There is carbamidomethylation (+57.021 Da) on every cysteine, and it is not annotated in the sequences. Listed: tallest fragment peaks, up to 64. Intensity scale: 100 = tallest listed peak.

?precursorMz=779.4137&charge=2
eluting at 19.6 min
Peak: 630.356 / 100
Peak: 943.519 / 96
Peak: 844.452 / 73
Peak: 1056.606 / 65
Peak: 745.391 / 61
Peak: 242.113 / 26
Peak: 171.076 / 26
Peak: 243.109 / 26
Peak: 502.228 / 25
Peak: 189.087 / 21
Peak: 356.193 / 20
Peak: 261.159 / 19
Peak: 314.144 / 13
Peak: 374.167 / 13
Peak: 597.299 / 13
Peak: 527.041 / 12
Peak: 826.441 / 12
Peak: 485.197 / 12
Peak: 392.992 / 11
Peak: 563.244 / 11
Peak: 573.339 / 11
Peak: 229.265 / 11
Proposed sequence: STANQLVVDGPSKGGK - 99%
Modified residues: none
Elemental formula: C65H112N20O24
Calculated mass: 1556.8158 Da
Error: -1.9 ppm
Explained intensity: 93%
Bonds covered: 9 of 15
Precursor neutral mass: 1556.813 Da
Termini: one end was not made by the enzyme
Residues the ladder does not order: S1-T2, A3-N4, P11-K13, G14-K16
Fragment assignments: 171.076: b2-H2O, 189.087: b2, 242.113: b3-H2O, 243.109: internal-NQ, 261.159: y3, 314.144: internal-ANQ, 356.193: internal-NQL, 374.167: b4, 485.197: b5-NH3, 502.228: b5, 573.339: y6, 597.299: b6-H2O, 630.356: y7, 745.391: y8, 826.441: y9-H2O, 844.452: y9, 943.519: y10, 1056.606: y11

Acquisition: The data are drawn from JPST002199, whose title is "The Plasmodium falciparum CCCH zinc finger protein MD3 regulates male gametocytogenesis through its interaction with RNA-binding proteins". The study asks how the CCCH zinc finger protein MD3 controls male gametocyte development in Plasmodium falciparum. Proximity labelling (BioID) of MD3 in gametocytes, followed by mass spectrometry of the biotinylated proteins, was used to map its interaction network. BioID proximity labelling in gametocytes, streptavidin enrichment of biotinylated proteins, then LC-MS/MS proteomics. Recorded for this sample: organism: Plasmodium falciparum. The digest was prepared with trypsin. Spectra were acquired by HCD fragmentation.